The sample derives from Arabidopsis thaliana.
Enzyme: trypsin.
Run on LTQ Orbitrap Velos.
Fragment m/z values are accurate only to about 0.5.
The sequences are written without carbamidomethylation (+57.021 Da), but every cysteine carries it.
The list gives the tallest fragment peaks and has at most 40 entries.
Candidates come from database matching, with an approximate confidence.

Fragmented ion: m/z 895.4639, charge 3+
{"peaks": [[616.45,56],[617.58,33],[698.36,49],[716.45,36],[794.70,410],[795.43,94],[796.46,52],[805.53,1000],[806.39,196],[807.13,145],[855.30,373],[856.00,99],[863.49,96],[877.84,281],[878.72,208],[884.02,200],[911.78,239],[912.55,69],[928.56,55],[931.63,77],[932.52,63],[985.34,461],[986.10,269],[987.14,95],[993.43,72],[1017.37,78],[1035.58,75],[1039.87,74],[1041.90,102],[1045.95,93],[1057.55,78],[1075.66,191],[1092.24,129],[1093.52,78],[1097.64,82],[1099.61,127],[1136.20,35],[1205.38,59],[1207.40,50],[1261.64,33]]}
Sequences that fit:
  LDDGTTLFLVPPSDFLTDVLQVTR + a sodium ion in place of a proton (+21.982 Da) (site open) [0.40]
  anything else [0.60]
Measured neutral mass: 2683.370 Da
Ion assignments:
m/z 616.45: y5
m/z 716.45: b7
m/z 805.53: y14(2+)
m/z 855.30: y15(2+)
m/z 863.49: b8
m/z 877.84: b16(2+)
m/z 911.78: y16(2+)
m/z 931.63: y8
m/z 985.34: y17(2+)
m/z 1041.90: y18(2+)
m/z 1057.55: b10-18
m/z 1075.66: b10
m/z 1205.38: b22(2+)